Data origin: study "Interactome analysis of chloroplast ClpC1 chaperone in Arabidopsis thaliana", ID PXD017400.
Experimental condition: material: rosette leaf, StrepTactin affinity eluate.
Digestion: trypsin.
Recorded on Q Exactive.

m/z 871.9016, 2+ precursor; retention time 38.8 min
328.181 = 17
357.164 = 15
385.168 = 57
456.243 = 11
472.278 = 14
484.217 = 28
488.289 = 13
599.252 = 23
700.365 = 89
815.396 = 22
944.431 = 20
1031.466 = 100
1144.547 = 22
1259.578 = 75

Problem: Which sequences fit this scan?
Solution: [-17.0265]-QC[+57.0215]LVDLSEDPDVDVR (firm)

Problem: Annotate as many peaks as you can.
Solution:
y(4): 488.289
y(6): 700.365
y(7): 815.396
y(8): 944.431
y(9): 1031.466
y(10): 1144.547
y(11): 1259.578
b(4): 484.217
b(5): 599.252
a(3): 357.164

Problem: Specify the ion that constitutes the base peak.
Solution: m/z 1031.466 = y(9); the last 9 residues (SEDPDVDVR), charge 1+.

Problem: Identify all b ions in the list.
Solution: b4 and b5.

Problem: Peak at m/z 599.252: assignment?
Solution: m/z 599.252 corresponds to b(5), i.e. the first 5 residues (QCLVD), charge 1+.

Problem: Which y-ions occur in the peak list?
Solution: y4, y6, y7, y8, y9, y10 and y11.